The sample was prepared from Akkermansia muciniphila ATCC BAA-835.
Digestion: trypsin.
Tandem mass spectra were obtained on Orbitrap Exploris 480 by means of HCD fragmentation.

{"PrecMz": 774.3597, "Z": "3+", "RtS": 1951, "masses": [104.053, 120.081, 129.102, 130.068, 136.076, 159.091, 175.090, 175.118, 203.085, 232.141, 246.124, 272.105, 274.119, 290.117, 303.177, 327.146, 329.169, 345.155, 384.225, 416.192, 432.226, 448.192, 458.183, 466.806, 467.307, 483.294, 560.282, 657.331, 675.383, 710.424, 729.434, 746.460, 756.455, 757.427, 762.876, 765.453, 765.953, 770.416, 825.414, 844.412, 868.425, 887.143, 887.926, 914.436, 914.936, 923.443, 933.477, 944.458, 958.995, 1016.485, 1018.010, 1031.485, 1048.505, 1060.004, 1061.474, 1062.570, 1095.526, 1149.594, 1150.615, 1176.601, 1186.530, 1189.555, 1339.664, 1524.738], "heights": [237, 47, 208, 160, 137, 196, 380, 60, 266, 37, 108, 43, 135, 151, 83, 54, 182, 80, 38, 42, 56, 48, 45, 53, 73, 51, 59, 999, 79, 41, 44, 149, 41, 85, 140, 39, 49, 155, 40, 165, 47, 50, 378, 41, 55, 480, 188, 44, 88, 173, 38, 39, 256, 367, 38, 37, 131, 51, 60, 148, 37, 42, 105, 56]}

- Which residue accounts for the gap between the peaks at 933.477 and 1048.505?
  Gap of 115.028 observed, consistent with residue mass 115.027 for aspartate (D).

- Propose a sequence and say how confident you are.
  - MASWASYGQYKDYLPQEAGR, probability 99%

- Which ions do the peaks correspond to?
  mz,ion
657.33,y6
923.44,y16^2
175.09,a2
887.93,y15^2
1060.00,y18^2
203.09,b2
1048.51,y9
104.05,M immonium
159.09,W immonium
933.48,y8
329.17,y6^2
1016.49,y17^2
844.41,y14^2
770.42,y7
290.12,b3
1176.60,y10
762.88,y13^2
136.08,Y immonium
274.12,internal-SW
1095.53,y19^2
246.12,internal-SW-CO
1339.66,y11
303.18,y3
345.16,internal-ASW
175.12,y1
560.28,y5
1524.74,y13
432.23,y4
914.94,y16-NH3^2
327.15,internal-ASW-H2O
458.18,b4-H2O
272.11,b3-H2O
416.19,internal-ASWA
914.44,y16-H2O^2
1031.49,y9-NH3
232.14,y2

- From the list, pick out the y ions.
  y1, y2, y3, y4, y5, y6, y7, y8, y9, y10, y11, y13, y14, y15, y16, y17, y18 and y19.

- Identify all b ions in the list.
  b2 and b3.

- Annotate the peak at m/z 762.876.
  m/z 762.876 is labelled y13^2, which refers to the last 13 residues (GQYKDYLPQEAGR), charge 2+.